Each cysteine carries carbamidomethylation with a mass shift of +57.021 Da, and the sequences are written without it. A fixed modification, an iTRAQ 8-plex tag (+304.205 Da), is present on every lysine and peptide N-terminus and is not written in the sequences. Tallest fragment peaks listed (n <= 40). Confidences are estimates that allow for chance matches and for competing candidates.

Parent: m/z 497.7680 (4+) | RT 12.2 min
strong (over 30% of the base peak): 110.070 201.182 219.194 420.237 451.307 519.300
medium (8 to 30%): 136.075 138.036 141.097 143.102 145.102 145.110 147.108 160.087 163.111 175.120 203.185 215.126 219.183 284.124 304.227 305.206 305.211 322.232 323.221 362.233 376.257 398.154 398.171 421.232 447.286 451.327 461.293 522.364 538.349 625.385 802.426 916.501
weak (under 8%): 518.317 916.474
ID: DVPADNVSGGFSSK
Certainty: high
Error: -2.2 ppm
Matched intensity: 32%
Bond coverage: 7 of 13
Measured neutral mass: 1987.043 Da
Marked peaks:
  284.124 int. PAD
  305.211 intact tag
  398.171 int. PADN
  420.237 b1
  451.327 y1
  519.300 b2
  538.349 y2
  625.385 y3
  802.426 b5
  916.474 b6

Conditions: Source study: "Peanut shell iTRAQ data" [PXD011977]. The sample was sourced from Arachis hypogaea. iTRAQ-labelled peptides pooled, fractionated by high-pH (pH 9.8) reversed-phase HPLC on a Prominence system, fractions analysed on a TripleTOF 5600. The sample: run type: fraction series; material: shell; extract: high-pH reversed-phase peptide fraction; itraq channels: mixed treatment conditions. The peptides come from proteins digested with trypsin. Data were collected on TripleTOF 5600.